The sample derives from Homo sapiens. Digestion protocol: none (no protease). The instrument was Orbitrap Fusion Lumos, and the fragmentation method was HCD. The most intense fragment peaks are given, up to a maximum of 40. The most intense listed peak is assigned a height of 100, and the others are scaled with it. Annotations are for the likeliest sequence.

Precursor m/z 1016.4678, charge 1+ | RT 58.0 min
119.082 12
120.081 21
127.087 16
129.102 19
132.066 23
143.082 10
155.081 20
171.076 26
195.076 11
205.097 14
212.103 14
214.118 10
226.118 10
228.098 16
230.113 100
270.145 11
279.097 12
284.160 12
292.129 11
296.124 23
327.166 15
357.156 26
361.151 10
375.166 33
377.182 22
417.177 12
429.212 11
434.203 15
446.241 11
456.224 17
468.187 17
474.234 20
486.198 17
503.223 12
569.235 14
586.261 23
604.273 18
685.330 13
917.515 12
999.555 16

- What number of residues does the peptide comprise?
  The peptide has 9 residues.

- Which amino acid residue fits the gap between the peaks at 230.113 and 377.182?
  The gap is 147.069, which matches phenylalanine (F), residue mass 147.068.

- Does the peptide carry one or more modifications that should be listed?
  No, none.

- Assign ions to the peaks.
  y2 +NY 296.124
b2 +TQ 230.113
b3 +F 377.182
b4 +G 434.203
b4-NH3 417.177
b5-H2O 503.223
b6-H2O 604.273
internal-FGS 292.129
Imm-F 120.081

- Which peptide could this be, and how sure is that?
  TQFGSTVNY [0.99]